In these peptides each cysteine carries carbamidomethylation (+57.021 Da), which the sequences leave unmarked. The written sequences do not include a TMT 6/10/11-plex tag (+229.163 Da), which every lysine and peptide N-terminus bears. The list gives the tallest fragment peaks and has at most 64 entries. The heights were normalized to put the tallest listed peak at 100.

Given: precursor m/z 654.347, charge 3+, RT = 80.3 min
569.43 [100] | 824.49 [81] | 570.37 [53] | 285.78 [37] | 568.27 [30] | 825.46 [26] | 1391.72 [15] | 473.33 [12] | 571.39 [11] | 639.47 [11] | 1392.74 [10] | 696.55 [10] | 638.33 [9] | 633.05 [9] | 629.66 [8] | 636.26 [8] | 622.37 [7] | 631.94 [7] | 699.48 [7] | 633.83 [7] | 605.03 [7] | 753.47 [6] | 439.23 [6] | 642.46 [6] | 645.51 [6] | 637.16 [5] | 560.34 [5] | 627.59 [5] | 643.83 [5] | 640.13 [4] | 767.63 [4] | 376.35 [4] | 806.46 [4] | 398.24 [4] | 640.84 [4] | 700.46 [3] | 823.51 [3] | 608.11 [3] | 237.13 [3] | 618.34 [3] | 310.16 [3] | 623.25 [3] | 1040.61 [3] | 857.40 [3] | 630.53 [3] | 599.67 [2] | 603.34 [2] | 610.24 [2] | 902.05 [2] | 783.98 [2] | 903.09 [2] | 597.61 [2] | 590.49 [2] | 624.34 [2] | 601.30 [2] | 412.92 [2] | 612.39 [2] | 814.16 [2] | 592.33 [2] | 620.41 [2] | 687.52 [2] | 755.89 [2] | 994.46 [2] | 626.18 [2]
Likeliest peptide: PAPEEAPPDEEPPK
Posterior probability: 99%
Formula: C82[13C]8H139N17[15N]2O29
Backbone bonds with an ion: 8 of 13
Measured neutral mass: 1960.019 Da
Matched peaks: 237.13 y2^2; 285.78 y3^2; 376.35 y1; 398.24 b2; 473.33 y2; 560.34 y8-H2O^2; 569.43 y8^2; 605.03 y9^2; 631.94 b10^2; 696.55 b11^2; 699.48 y4; 700.46 y4 iso1; 753.47 b5; 806.46 b6-H2O; 824.49 b6; 825.46 b6 iso1; 1040.61 y7; 1391.72 b11; 1392.74 b11 iso1

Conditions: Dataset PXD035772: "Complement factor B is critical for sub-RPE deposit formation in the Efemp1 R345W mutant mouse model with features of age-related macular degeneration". The sample derives from Mus musculus. Enzymatic digestion was performed using trypsin. For these measurements the instrument was Orbitrap Fusion Lumos and fragmentation was done by CID. Expect fragment mass errors of up to 0.5 m/z.